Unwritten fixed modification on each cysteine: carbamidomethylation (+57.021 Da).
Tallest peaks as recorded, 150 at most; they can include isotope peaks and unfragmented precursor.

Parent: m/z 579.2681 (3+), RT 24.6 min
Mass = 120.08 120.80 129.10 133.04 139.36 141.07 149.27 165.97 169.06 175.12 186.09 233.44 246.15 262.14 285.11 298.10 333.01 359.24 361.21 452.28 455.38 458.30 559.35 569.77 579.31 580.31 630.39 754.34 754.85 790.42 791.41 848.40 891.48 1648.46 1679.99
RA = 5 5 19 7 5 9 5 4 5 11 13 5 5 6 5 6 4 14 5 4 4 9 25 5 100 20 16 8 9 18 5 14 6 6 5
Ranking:
  ANEEAGDGTTCATVLAR: 0.99
Modified residues: only the fixed ones
Precursor mass error: -1.0 ppm
Bonds covered: 9 of 16
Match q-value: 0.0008
Neutral mass: 1734.782 Da
Ions assigned: 175.12 -> y1 | 246.15 -> y2 | 359.24 -> y3 | 458.30 -> y4 | 559.35 -> y5 | 630.39 -> y6 | 790.42 -> y7 | 891.48 -> y8 | 186.09 -> b2 | 169.06 -> b2-NH3 | 298.10 -> b3-NH3 | 133.04 -> imm. C(cam)

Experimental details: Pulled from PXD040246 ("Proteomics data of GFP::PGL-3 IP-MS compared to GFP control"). The sample analysed here came from Caenorhabditis elegans. Protease: trypsin. Run on Orbitrap Exploris 480, fragmented with HCD.